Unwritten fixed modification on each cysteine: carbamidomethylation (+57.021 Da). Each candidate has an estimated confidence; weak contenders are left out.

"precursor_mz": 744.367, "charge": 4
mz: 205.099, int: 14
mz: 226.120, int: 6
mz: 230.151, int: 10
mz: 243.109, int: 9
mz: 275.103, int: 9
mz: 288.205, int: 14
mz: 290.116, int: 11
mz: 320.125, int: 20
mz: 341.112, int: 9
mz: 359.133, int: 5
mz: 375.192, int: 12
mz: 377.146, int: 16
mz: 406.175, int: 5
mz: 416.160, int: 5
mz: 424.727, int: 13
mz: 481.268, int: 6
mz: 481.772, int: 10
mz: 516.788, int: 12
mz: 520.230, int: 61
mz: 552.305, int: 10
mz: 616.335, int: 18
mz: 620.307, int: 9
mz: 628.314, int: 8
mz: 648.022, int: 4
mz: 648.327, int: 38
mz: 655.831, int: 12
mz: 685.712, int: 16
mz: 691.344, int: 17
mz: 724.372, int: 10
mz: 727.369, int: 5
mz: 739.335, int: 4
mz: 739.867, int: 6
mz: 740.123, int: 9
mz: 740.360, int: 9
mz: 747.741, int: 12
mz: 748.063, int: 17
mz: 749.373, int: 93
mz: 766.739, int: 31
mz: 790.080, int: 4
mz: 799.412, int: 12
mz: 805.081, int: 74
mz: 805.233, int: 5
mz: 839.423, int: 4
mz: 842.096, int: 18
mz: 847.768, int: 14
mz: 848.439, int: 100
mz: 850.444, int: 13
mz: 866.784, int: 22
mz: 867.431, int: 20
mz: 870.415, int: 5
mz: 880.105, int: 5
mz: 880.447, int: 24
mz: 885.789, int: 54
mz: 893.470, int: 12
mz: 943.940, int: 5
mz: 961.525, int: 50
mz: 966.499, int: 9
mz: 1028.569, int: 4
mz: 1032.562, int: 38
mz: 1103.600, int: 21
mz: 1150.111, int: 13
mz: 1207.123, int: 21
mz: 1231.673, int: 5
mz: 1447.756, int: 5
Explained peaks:
| m/z | ion |
|---|---|
| 205.099 | internal-GF |
| 230.151 | internal-TK |
| 243.109 | internal-GGQ |
| 320.125 | b3 |
| 359.133 | b4-H2O |
| 375.192 | y6^2 |
| 377.146 | b4 |
| 416.160 | b5-H2O |
| 424.727 | y7^2 |
| 481.268 | y8^2 |
| 516.788 | y9^2 |
| 520.230 | y4 |
| 552.305 | y10^2 |
| 616.335 | y12^2 |
| 648.022 | y18^3 |
| 648.327 | y5 |
| 685.712 | y19^3 |
| 724.372 | y14^2 |
| 739.867 | p-H2O^4 |
| 740.123 | p-NH3^4 |
| 747.741 | y21^3 |
| 749.373 | y6 |
| 766.739 | y22^3 |
| 805.081 | y23^3 |
| 847.768 | y24^3 |
| 848.439 | y7 |
| 866.784 | y25^3 |
| 885.789 | y26^3 |
| 893.470 | y17^2 |
| 961.525 | y8 |
| 1032.562 | y9 |
| 1103.600 | y10 |
| 1207.123 | y23^2 |
| 1231.673 | y12 |
| 1447.756 | y14 |
Suggested sequence: DGFGGQDGGELRPLQSEGAAALVTKGCQR
Match confidence: 99%
Lower-ranked matches: n/a
Molecular formula: C123H200N40O44S | Theoretical neutral mass: 2973.4363 Da | Protein match: Prolyl hydroxylase EGLN2 (EGLN2, Q96KS0) | Species: Homo sapiens | Precursor neutral mass: 2973.439 Da | Order taken from the database: D1-F3, G9-E10, P13-Q15, S16-E17, G18-A19, G26-R29

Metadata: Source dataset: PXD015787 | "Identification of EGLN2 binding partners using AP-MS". The biological source of the sample is Homo sapiens. The sample: material: cell lysate GST pull-down; extract: GST affinity purification, tryptic peptides. Protease for the digest: trypsin. Tandem mass spectra were obtained on Q Exactive by means of HCD fragmentation.